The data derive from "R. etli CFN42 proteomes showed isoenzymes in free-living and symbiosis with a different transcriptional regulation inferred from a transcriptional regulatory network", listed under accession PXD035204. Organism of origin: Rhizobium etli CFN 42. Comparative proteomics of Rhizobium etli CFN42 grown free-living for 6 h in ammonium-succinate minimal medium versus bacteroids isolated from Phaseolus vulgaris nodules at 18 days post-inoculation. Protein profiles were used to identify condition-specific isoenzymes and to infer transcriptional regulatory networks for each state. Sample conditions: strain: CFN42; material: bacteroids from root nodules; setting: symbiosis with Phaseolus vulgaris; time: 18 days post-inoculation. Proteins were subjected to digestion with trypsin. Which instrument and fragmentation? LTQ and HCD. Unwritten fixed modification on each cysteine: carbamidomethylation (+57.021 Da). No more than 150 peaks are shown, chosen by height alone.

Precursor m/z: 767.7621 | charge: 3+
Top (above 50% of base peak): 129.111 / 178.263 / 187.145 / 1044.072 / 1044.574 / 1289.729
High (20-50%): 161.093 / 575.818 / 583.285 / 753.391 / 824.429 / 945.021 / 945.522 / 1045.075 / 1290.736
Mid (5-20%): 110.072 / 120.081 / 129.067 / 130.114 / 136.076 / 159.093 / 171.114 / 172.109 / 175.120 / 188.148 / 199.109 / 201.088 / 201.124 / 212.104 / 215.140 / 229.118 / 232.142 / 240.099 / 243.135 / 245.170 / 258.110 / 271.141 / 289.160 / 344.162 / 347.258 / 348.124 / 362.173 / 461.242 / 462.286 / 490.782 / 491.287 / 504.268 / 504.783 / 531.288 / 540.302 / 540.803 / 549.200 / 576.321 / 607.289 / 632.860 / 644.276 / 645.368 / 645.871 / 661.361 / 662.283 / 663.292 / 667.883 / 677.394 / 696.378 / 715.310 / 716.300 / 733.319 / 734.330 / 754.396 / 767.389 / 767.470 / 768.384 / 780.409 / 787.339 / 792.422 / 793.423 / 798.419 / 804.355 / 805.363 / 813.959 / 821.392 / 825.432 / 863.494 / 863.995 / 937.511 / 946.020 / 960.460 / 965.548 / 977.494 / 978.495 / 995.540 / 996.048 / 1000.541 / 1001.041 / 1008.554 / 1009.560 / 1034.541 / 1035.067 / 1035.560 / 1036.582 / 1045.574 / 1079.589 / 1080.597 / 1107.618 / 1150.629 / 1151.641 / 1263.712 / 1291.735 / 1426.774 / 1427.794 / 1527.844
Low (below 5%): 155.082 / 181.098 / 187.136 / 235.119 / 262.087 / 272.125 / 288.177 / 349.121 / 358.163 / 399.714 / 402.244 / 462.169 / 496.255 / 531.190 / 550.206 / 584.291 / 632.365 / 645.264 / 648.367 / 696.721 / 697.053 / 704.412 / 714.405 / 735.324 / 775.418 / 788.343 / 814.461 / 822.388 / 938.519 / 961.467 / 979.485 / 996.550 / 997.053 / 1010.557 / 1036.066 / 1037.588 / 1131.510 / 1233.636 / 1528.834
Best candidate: TIPTYVVTHPLAALAGLSSYAR - confident
Theoretical neutral mass: 2300.2529 Da; Precursor error: +5.0 ppm; Explained intensity: 52%; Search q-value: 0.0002; Protein: Glucokinase (glk, Q2KDT9); Residues: 304-325; Taxon: Rhizobium etli; Neutral mass: 2300.264 Da
Marked peaks: 110.072 = H immonium; 129.067 = int AG; 136.076 = Y immonium; 171.114 = int GL; 175.120 = y1; 181.098 = int PT-H2O; 187.145 = a2; 188.148 = a2+i; 199.109 = int PT; 201.124 = int VT; 215.140 = b2; 235.119 = int HP; 344.162 = int PTY-H2O; 362.173 = int PTY; 461.242 = int PTYV; 496.255 = y4; 504.783 = y10(2+); 531.288 = y11-H2O(2+); 540.302 = y11(2+); 540.803 = y11(2+)+i; 583.285 = y5; 584.291 = y5+i; 645.368 = y13(2+); 645.871 = y13(2+)+i; 661.361 = int PTYVVT; 696.378 = y6; 753.391 = y7; 754.396 = y7+i; 813.959 = y16(2+); 814.461 = y16(2+)+i; 824.429 = y8; 825.432 = y8+i; 863.494 = y17(2+); 863.995 = y17(2+)+i; 937.511 = y9; 938.519 = y9+i; 945.021 = y18(2+); 945.522 = y18(2+)+i; 946.020 = y18(2+)+2i; 995.540 = y19(2+); 996.048 = y19(2+)+i; 996.550 = y19(2+)+2i; 997.053 = y19(2+)+3i; 1008.554 = y10; 1009.560 = y10+i; 1010.557 = y10+2i; 1035.067 = y20-H2O(2+); 1035.560 = y20-NH3(2+); 1036.066 = y20-NH3(2+)+i; 1044.072 = y20(2+); 1044.574 = y20(2+)+i; 1045.075 = y20(2+)+2i; 1045.574 = y20(2+)+3i; 1079.589 = y11; 1080.597 = y11+i; 1289.729 = y13; 1290.736 = y13+i; 1291.735 = y13+2i; 1426.774 = y14; 1527.844 = y15; 1528.834 = y15+i